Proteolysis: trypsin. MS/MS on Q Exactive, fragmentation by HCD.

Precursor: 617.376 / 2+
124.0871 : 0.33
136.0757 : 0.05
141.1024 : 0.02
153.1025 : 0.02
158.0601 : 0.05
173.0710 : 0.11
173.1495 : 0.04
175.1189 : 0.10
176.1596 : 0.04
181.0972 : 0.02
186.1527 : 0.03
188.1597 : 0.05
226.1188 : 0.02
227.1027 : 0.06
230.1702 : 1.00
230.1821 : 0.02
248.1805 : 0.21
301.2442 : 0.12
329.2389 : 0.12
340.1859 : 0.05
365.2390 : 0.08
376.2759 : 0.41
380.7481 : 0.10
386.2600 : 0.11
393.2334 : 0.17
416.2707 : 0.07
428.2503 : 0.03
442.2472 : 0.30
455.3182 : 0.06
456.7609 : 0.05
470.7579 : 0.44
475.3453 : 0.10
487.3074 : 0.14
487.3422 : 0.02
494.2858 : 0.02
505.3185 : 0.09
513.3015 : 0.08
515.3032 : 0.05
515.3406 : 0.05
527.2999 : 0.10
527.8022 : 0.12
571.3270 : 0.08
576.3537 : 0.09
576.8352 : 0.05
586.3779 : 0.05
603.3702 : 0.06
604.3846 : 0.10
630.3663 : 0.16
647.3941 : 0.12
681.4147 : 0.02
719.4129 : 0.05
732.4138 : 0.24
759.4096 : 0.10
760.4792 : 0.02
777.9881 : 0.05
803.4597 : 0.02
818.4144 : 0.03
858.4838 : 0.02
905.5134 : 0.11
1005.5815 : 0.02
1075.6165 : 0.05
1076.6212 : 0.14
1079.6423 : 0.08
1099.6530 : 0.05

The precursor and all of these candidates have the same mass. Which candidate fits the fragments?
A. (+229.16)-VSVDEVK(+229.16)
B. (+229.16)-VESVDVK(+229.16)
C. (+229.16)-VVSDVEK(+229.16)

Pick A, (+229.16)-VSVDEVK(+229.16). Looking at matched b and y ions, we get 11 for A, 6 for B and 9 for C.

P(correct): 99%
Ion assignments: 230.17 -> tag ion | 301.24 -> a1+ | 329.24 -> b1+ | 376.28 -> y1+ | 416.27 -> b2+ | 475.35 -> y2+ | 487.34 -> a3+ | 515.34 -> b3+ | 586.38 -> y3-H2O+ | 604.38 -> y3+ | 630.37 -> b4+ | 719.41 -> y4+ | 759.41 -> b5+ | 858.48 -> b6+ | 905.51 -> y6+